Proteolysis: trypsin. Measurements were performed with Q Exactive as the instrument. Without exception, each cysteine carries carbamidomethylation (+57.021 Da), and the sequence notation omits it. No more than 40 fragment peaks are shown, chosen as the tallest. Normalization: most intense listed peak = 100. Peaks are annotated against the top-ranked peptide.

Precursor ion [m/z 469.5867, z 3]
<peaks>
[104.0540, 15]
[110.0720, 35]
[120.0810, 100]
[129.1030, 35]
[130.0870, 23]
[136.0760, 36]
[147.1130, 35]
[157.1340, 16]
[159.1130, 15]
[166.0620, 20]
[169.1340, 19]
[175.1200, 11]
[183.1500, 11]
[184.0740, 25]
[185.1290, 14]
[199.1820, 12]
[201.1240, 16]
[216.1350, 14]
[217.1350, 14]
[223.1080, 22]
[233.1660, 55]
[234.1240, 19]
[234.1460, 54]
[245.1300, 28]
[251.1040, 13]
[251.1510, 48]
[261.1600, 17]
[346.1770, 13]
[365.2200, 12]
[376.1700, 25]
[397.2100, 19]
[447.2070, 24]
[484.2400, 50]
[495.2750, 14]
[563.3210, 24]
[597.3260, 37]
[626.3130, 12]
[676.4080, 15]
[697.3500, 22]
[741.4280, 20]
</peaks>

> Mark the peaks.
- 147.1130: y1
- 234.1460: y2
- 397.2100: y3
- 484.2400: y4
- 597.3260: y5
- 251.1510: b2
- 495.2750: b4
- 626.3130: b5
- 697.3500: b6
- 129.1030: y1-18
- 130.0870: y1-17
- 216.1350: y2-18
- 157.1340: AL-28 internal
- 185.1290: AL internal
- 201.1240: LS internal
- 217.1350: PF-28 internal
- 223.1080: SY-28 internal
- 245.1300: PF internal
- 251.1040: SY internal
- 376.1700: PFM internal
- 447.2070: PFMA internal
- 104.0540: Imm-M
- 110.0720: Imm-H
- 120.0810: Imm-F
- 136.0760: Imm-Y

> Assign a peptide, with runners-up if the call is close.
IHPFMALLSYSK, almost certain

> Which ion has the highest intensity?
You are looking at Imm-F at m/z 120.0810, which corresponds to the immonium ion of phenylalanine.